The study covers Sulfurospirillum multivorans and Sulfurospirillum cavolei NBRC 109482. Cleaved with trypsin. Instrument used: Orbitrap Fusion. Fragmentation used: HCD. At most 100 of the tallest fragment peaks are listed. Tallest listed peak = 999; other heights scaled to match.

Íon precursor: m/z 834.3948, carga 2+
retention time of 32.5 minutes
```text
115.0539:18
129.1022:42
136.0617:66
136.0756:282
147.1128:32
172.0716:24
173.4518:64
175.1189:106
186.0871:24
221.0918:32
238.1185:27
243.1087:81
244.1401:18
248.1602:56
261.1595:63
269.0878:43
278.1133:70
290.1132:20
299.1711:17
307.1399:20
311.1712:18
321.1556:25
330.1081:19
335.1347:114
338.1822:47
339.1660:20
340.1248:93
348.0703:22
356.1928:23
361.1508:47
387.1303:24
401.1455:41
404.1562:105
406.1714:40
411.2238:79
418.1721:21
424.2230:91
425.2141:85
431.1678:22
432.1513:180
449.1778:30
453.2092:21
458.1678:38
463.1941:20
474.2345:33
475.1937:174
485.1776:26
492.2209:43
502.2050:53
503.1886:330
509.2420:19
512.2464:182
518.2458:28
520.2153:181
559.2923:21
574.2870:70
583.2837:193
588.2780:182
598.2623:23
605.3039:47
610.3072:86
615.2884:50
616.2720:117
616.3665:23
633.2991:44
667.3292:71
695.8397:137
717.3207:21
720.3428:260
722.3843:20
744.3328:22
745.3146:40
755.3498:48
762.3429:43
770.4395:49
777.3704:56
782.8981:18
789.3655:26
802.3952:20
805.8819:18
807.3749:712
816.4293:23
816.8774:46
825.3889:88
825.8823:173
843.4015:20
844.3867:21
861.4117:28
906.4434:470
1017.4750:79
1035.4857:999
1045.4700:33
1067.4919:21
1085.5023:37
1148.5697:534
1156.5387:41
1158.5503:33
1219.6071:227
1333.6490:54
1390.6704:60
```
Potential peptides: {"GGYGNAIEVSHASSYR": "confident"}
Mods: none; Calculated mass: 1666.7699 Da; Error: +3.1 ppm; Explained intensity: 78%; Bonds covered: 15 of 15; From protein: Metalloprotease (SMUL_2227, A0AA86E027); Stretches of unproven order: none
Identified fragments: immonium Y 136.0756; int GN 172.0716; y1 175.1189; int NA 186.0871; int GY 221.0918; int GNA 243.1087; b3 278.1133; int NAI 299.1711; a4 307.1399; y2-NH3 321.1556; b4 335.1347; y2 338.1822; int GNAI 356.1928; int YGNA 406.1714; y3 425.2141; b5-H2O 431.1678; b5-NH3 432.1513; b5 449.1778; int EVSH 453.2092; a6 492.2209; b6-H2O 502.2050; b6-NH3 503.1886; y9-H2O(2+) 509.2420; y4 512.2464; y9(2+) 518.2458; b6 520.2153; y5 583.2837; a7 605.3039; y11(2+) 610.3072; b7-H2O 615.2884; b7-NH3 616.2720; b7 633.2991; y12(2+) 667.3292; y13(2+) 695.8397; y6 720.3428; b8-H2O 744.3328; b8-NH3 745.3146; b8 762.3429; y14(2+) 777.3704; y7-H2O 789.3655; y15(2+) 805.8819; y7 807.3749; parent-H2O(2+) 825.3889; parent-NH3(2+) 825.8823; b9-H2O 843.4015; b9-NH3 844.3867; b9 861.4117; y8 906.4434; y9-H2O 1017.4750; y9 1035.4857; b11-H2O 1067.4919; b11 1085.5023; y10 1148.5697; b12 1156.5387; y11 1219.6071; y12 1333.6490; y13 1390.6704